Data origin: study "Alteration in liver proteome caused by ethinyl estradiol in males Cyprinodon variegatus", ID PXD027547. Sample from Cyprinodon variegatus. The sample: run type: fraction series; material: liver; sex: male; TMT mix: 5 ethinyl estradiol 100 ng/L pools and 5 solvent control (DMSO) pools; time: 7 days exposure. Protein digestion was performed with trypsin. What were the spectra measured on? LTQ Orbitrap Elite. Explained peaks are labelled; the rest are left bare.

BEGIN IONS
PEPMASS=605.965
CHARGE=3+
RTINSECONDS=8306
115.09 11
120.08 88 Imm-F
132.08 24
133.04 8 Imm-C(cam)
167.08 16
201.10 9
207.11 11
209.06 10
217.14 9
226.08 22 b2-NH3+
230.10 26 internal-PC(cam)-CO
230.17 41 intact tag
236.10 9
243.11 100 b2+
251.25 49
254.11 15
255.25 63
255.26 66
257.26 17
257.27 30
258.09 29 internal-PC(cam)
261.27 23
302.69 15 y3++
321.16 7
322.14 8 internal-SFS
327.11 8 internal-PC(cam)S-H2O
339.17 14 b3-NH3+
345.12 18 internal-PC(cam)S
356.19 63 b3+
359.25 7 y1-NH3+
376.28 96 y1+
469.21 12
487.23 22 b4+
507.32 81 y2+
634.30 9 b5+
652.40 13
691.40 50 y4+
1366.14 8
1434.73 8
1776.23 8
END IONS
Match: NQLMFPC(cam)SFSPMK(tmt) (prob. 99%)
PTMs: carbamidomethylation on C7 and a TMT 6/10/11-plex tag on K13
Formula: C78[13C]4H127N18[15N]O21S3
Calculated monoisotopic mass: 1814.8721 Da
Intensity explained: 63%
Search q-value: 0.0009
From protein: Nipsnap homolog 3A (C. elegans) (A0A3Q2DSA3)
Residues: 238-250
Protein's organism: Cyprinodon variegatus
Neutral mass: 1814.873 Da
Order not shown by the fragments: N1-Q2, P6-F9